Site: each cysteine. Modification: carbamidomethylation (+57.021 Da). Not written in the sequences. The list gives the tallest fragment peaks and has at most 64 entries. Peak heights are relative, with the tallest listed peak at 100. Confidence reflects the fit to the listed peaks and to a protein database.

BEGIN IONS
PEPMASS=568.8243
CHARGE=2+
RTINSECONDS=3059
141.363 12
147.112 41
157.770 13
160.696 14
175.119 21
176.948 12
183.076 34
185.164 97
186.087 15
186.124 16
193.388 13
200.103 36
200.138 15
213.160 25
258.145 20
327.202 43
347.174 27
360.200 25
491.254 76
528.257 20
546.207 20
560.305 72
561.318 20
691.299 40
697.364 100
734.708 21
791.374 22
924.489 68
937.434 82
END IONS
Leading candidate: LVNLHGVEQK (very high, 99%)
Precursor mass error: -0.8 ppm
Explained intensity: 46%
Backbone bonds with an ion: 5 of 9
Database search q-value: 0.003
Protein's organism: Bdellovibrio bacteriovorus
Measured neutral mass: 1135.634 Da
Residues the ladder does not order: L1-V2, G6-Q9
Assigned peaks: y1 at 147.112, a2 at 185.164, b2 at 213.160, y2-NH3 at 258.145, b3 at 327.202, y5 at 560.305, y6 at 697.364, y8 at 924.489
Probably co-isolated: AQFVTDDQGR (2+, m/z 568.77): y1 at 175.119, b2 at 200.103, b3 at 347.174, y3 at 360.200, y6 at 691.299, y8 at 937.434

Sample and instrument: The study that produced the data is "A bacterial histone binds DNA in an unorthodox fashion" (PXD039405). The sample: organism: Bdellovibrio bacteriovorus; material: cells; extract: whole cell extract; method: Q Exactive, HCD, 120 min gradient. Protease: trypsin. Spectra were acquired by HCD fragmentation.